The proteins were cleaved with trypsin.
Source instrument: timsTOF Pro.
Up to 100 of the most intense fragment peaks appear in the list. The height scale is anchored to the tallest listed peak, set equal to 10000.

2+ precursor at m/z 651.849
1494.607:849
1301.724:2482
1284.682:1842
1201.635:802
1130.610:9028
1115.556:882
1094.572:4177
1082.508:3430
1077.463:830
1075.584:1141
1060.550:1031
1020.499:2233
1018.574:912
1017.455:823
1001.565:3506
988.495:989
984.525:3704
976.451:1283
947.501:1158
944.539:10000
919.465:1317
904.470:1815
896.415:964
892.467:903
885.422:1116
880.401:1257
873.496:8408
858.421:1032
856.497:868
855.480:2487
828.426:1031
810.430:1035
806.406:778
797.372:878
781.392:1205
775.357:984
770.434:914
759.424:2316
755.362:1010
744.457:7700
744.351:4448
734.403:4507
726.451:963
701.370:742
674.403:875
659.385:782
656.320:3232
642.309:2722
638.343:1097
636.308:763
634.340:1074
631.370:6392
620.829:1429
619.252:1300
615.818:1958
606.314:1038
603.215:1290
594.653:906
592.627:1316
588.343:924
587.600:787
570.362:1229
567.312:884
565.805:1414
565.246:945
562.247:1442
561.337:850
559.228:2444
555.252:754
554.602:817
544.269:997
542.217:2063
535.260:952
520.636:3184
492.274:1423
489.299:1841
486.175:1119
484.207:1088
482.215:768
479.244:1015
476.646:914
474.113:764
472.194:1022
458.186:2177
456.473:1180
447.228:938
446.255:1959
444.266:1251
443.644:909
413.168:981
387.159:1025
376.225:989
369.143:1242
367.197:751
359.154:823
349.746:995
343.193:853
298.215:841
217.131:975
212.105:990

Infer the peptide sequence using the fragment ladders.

The precursor at m/z 651.849 with charge 2+ has a neutral mass of 1301.683 Da.

Start at 19.018 (water plus a proton) and follow the y series from the C-terminus:
y? 376.225: +357.207 = a gap, left open
y? 489.299: +113.074 = L/I
y? 631.370: +142.071 = maybe A + A
y? 744.457: +113.087 = L/I
y? 873.496: +129.039 = E
y? 1001.565: +128.069 = Q
y? 1130.610: +129.045 = E
y? 1201.635: +71.025 = A
MH+ exceeds the last y ion by 101.06, corresponding to T

From these steps alone: TAEQEL{142.071}L{357.207}. Read L as L or I.

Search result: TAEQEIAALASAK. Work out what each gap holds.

The gap of 142.071 is AA, calculated 142.074.
The gap of 357.207 is ASAK, calculated 357.201.
The peptide's calculated mass is 1301.683 Da.

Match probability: 0.99
Fragment assignments: {"int(ALAS)": 343.19, "y4": 376.23, "b4-NH3": 413.17, "int(AEQE)": 458.19, "y5": 489.30, "y10-H2O^2+": 492.27, "b5-NH3": 542.22, "b5": 559.23, "y11^2+": 565.81, "y7": 631.37, "y8-H2O": 726.45, "y8": 744.46, "b8-NH3": 797.37, "y9-H2O": 855.48, "y9": 873.50, "y10-NH3": 984.53, "y10": 1001.57, "y11": 1130.61, "y12": 1201.64}